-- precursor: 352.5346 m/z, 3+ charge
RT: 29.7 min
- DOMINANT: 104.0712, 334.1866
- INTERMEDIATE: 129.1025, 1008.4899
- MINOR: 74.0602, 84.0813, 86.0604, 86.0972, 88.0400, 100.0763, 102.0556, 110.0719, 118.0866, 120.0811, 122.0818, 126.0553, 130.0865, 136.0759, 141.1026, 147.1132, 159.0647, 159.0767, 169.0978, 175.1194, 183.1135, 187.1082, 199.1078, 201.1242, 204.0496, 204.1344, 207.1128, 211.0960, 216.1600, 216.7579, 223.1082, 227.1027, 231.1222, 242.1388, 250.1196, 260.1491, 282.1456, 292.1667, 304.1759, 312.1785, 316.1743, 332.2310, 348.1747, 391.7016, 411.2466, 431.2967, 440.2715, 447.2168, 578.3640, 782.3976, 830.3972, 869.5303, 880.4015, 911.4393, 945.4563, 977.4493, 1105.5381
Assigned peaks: 147.1132 (y1); 74.0602 (y1++); 204.1344 (y2); 332.2310 (y3); 431.2967 (y4); 578.3640 (y5); 869.5303 (y7); 129.1025 (y1-H2O); 130.0865 (y1-NH3); 187.1082 (y2-NH3); 88.0400 (a1); 159.0767 (a2); 84.0813 (imm K-NH3); 120.0811 (imm F); 136.0759 (imm Y)
Best hit: DAYKFVKGK
Est. probability: 0.90
Modified residues: none; Theoretical neutral mass: 1054.5811 Da; Error: +0.8 ppm; Share of listed intensity explained: 20%; Cleavages seen: 6 of 8; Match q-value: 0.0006; Protein: Dual specificity protein phosphatase 10 (DUSP10, Q9Y6W6); Protein positions: 433-441; Neutral mass: 1054.582 Da; Residues whose order the peaks leave open: D1-A2, Y3-K4

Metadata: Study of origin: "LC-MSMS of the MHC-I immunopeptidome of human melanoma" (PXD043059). Species: Homo sapiens. Experimental condition: extract: MHC class I immunoprecipitated peptides. Which protease was used? None; the peptides were measured undigested. The mass spectrometer was orbitrap.